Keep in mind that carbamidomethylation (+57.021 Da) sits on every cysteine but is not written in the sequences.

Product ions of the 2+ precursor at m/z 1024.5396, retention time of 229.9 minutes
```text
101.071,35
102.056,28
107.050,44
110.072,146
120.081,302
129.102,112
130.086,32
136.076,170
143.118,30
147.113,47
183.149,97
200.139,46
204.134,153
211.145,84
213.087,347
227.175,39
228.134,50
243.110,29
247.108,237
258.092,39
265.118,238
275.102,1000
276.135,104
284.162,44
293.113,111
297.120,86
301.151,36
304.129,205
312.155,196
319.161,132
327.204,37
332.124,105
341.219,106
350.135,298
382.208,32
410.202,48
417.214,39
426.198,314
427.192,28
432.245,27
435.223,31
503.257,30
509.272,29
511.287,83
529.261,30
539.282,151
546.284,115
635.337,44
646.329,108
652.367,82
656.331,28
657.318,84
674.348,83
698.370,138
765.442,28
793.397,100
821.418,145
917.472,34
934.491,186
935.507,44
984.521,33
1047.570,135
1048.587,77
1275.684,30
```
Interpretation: EYGLPDVNILLFQNIDGK (0.99)
Mods: none
Calculated mass: 2047.0626 Da
Precursor mass error: +1.0 ppm
Intensity explained: 75%
Bonds covered: 11 of 17
Taxon: Homo sapiens
Order not fixed by the main ion series: E1-Y2, L4-I9
Labelled peaks: 101.071 is immonium Q | 102.056 is a1 | 120.081 is immonium F | 129.102 is y1-H2O | 130.086 is y1-NH3 | 136.076 is immonium Y | 147.113 is y1 | 183.149 is LP-CO internal | 200.139 is NI-CO internal | 204.134 is y2 | 211.145 is LP internal | 213.087 is PD internal | 227.175 is IL internal | 228.134 is NI internal | 243.110 is QN internal | 265.118 is a2 | 275.102 is b2-H2O | 276.135 is FQ internal | 293.113 is b2 | 301.151 is y3-H2O | 312.155 is PDV internal | 319.161 is y3 | 327.204 is VNI internal | 332.124 is b3-H2O | 341.219 is NIL internal | 350.135 is b3 | 426.198 is PDVN internal | 432.245 is y4 | 529.261 is y5-NH3 | 539.282 is PDVNI internal | 546.284 is y5 | 652.367 is PDVNIL internal | 656.331 is y6-H2O | 657.318 is y6-NH3 | 674.348 is y6 | 821.418 is y7 | 917.472 is y8-NH3 | 934.491 is y8 | 1047.570 is y9

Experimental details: The sample is from Homo sapiens. Conditions of this sample: strain: HUVEC (primary human umbilical vein endothelial cells); material: endothelial cells; treatment: interleukin 1-beta; extract: nuclear protein fraction; method: label-free DDA, Q Exactive. Protease used: trypsin. Fragmentation type: HCD.